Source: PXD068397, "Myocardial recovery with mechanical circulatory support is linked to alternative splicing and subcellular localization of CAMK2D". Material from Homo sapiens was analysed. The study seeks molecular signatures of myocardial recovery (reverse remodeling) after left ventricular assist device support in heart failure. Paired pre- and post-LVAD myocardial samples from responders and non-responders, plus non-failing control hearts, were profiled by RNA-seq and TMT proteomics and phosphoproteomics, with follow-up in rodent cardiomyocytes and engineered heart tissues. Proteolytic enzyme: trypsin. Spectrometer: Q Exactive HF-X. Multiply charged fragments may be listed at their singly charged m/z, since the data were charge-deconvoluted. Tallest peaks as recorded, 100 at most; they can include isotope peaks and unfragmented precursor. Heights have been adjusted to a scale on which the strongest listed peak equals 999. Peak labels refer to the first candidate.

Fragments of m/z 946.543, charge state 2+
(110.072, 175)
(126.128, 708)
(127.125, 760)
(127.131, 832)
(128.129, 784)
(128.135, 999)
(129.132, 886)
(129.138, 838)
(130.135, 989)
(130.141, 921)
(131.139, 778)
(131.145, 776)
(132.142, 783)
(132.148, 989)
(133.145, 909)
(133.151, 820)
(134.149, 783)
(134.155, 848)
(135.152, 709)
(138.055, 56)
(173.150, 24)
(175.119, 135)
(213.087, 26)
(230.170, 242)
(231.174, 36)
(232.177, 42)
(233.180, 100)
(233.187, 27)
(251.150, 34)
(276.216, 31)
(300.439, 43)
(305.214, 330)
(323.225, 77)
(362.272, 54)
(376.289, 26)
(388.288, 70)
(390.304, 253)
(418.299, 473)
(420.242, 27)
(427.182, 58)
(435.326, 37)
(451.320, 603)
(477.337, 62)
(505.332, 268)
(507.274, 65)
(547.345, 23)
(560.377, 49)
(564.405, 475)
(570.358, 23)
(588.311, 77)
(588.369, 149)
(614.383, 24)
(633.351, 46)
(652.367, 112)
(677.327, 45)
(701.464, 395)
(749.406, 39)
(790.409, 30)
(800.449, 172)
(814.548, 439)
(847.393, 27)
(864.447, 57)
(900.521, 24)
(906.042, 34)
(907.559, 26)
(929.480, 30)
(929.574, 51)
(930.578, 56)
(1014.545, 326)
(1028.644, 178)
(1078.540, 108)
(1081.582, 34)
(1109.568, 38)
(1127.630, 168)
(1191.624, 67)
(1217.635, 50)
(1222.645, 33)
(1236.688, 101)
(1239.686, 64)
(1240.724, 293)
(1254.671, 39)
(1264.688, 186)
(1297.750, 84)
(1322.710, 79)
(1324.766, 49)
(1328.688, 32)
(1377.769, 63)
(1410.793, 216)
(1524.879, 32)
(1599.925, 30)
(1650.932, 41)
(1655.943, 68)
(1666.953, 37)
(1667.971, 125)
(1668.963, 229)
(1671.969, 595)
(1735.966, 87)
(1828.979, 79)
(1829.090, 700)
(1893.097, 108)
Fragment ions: 128.135 is reporter ion | 130.135 is reporter ion | 132.148 is reporter ion | 130.141 is reporter ion | 133.145 is reporter ion | 129.132 is reporter ion | 134.155 is reporter ion | 129.138 is reporter ion | 127.131 is reporter ion | 133.151 is reporter ion | 128.129 is reporter ion | 134.149 is reporter ion | 132.142 is reporter ion | 131.139 is reporter ion | 131.145 is reporter ion | 127.125 is reporter ion | 135.152 is reporter ion | 126.128 is reporter ion | 451.320 is y1 | 564.405 is y2 | 418.299 is b1 | 814.548 is y4 | 701.464 is y3 | 305.214 is cleaved tag | 1014.545 is b7-CH4SO | 1240.724 is y8 | 505.332 is b2 | 390.304 is a1 | 1410.793 is y10-CH4SO | 1264.688 is b9-CH4SO | 1028.644 is y6 | 110.072 is immonium H | 800.449 is b5-CH4SO | 1127.630 is b8-CH4SO | 588.369 is b3-CH4SO | 652.367 is b3 | 1078.540 is b7 | 1191.624 is b8 | 1377.769 is b10-CH4SO | 477.337 is a2 | 427.182 is internal PDVD | 864.447 is b5 | 930.578 is y5+i | 929.574 is y5 | 677.327 is internal PDVDLH | 1328.688 is b9
Assignment: (+304.21)-ISM(+15.99)PDVDLHLK(+304.21)
Confidence in the match: almost certain, 99%
Modified residues: a TMTpro tag on the N-terminus, oxidation on M3 and a TMTpro tag on K11
Theoretical neutral mass: 1891.0734 Da
Bond coverage: 9 of 10
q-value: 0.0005
Source protein: Neuroblast differentiation-associated protein AHNAK (AHNAK, Q09666)
Taxon: Homo sapiens
Observed mass: 1891.071 Da
Residues whose order the peaks leave open: P4-D5